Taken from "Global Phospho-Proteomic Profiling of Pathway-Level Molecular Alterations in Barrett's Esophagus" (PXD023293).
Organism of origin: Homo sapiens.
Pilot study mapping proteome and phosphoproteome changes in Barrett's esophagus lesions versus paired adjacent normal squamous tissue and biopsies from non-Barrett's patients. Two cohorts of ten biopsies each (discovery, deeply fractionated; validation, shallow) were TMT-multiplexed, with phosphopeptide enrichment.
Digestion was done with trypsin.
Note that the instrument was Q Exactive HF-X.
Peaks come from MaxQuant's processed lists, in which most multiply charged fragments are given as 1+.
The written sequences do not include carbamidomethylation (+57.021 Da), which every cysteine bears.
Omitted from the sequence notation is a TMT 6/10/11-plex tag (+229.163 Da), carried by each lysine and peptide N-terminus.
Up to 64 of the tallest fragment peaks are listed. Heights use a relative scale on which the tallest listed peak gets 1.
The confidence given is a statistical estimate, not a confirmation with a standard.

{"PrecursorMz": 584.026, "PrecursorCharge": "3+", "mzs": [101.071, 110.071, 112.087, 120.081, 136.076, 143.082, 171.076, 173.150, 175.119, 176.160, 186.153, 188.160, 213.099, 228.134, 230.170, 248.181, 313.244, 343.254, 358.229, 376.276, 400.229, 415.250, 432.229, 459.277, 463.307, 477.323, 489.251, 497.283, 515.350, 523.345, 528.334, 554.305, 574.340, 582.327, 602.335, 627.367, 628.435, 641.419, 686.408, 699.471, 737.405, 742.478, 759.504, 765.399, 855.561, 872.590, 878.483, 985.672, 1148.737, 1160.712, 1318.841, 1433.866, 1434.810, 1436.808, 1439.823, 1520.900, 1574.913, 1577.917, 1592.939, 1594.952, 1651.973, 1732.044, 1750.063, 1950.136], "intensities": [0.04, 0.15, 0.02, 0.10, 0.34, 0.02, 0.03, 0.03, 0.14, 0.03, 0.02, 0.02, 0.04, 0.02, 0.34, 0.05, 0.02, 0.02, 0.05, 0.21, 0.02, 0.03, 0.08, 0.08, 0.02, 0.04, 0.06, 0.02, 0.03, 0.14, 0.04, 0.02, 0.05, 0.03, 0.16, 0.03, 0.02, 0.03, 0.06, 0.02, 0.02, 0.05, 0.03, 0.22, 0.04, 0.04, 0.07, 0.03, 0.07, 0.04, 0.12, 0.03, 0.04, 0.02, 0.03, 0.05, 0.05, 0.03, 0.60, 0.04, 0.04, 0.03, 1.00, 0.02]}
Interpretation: SDGIYIINLKR - almost certain
Chemical formula: C74[13C]8H138N18[15N]2O21
Matched intensity: 55%
Precursor neutral mass: 1749.056 Da
Stretches of unproven order: N8-K10
Fragment annotation:
parent 1750.063
cleaved tag 230.170
Imm-Y 136.076
b5 765.399
b4 602.335
y1 175.119
y9 1318.841
b2 432.229
b6 878.483
y7 1148.737
b3 489.251
y4-NH3 742.478
a4 574.340
y5 872.590
y5-NH3 855.561
y4 759.504
y10 1433.866
y6 985.672
y2-NH3 515.350
a5 737.405
Imm-R-NH3 112.087
y3-NH3 628.435